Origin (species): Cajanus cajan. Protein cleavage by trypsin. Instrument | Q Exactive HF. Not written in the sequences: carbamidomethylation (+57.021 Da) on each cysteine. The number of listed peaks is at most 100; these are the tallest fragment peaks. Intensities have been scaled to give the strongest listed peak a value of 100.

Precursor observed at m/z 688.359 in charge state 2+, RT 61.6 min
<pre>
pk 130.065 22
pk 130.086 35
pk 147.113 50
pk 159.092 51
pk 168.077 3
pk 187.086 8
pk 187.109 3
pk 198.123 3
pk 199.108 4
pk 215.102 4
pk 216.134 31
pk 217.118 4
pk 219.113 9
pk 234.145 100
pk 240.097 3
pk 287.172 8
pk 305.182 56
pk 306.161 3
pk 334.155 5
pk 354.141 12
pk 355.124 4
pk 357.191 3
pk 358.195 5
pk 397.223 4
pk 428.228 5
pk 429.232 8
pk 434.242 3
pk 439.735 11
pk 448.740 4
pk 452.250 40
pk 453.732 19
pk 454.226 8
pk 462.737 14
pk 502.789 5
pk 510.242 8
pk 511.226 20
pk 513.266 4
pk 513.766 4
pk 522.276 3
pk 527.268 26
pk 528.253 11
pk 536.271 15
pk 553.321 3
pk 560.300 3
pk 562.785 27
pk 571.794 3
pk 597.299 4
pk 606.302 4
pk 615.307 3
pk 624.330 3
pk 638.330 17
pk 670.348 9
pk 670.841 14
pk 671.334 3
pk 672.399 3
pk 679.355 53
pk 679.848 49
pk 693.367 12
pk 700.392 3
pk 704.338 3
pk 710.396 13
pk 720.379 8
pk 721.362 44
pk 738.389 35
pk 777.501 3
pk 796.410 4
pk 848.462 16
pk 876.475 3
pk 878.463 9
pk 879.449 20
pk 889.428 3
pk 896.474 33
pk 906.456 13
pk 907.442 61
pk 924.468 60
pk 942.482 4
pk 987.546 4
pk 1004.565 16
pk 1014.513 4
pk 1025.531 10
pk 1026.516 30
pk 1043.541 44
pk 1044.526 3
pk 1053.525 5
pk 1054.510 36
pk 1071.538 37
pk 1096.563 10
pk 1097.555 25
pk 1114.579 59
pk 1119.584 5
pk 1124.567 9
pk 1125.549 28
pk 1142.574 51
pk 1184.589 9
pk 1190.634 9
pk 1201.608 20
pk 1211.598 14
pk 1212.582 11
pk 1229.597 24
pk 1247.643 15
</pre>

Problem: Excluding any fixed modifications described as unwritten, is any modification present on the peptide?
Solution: Negative.

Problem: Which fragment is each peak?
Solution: 130.086 [y1-NH3], 147.113 [y1], 159.092 [imm W], 168.077 [b2-H2O], 216.134 [y2-H2O], 217.118 [y2-NH3], 219.113 [internal FA], 234.145 [y2], 240.097 [b3-NH3], 287.172 [y3-H2O], 305.182 [y3], 306.161 [internal WF-CO], 334.155 [internal WF], 354.141 [b4-H2O], 355.124 [b4-NH3], 397.223 [internal PLW], 434.242 [y4-H2O], 452.250 [y4], 453.732 [b8-H2O(2+)], 454.226 [b8-NH3(2+)], 462.737 [b8(2+)], 502.789 [y8(2+)], 510.242 [b5-H2O], 511.226 [b5-NH3], 527.268 [b9-H2O(2+)], 528.253 [b5], 536.271 [b9(2+)], 553.321 [internal RPLW], 560.300 [y9(2+)], 562.785 [b10-H2O(2+)], 571.794 [b10(2+)], 606.302 [b11-H2O(2+)], 615.307 [b11(2+)], 624.330 [y11(2+)], 638.330 [y5], 679.355 [parent-H2O(2+)], 679.848 [parent-NH3(2+)], 710.396 [a7], 720.379 [b7-H2O], 721.362 [b7-NH3], 738.389 [b7], 848.462 [y7], 896.474 [a8], 906.456 [b8-H2O], 907.442 [b8-NH3], 924.468 [b8], 987.546 [y8-NH3], 1004.565 [y8], 1043.541 [a9], 1053.525 [b9-H2O], 1054.510 [b9-NH3], 1071.538 [b9], 1114.579 [a10], 1119.584 [y9], 1124.567 [b10-H2O], 1125.549 [b10-NH3], 1142.574 [b10], 1190.634 [y10], 1201.608 [a11], 1211.598 [b11-H2O], 1212.582 [b11-NH3], 1229.597 [b11], 1247.643 [y11]

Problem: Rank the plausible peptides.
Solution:
1. QGADRPLWFASK (0.99)

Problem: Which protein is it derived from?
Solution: Chlorophyll a-b binding protein, chloroplastic (KK1_030194, A0A151RZX1), residues 49 to 60.

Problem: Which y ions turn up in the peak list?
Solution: y1, y2, y3, y4, y5, y7, y8, y9, y10 and y11.

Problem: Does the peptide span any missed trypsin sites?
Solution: No site was missed.

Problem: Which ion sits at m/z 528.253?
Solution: m/z 528.253: b5, the first 5 residues (QGADR), charge 1+.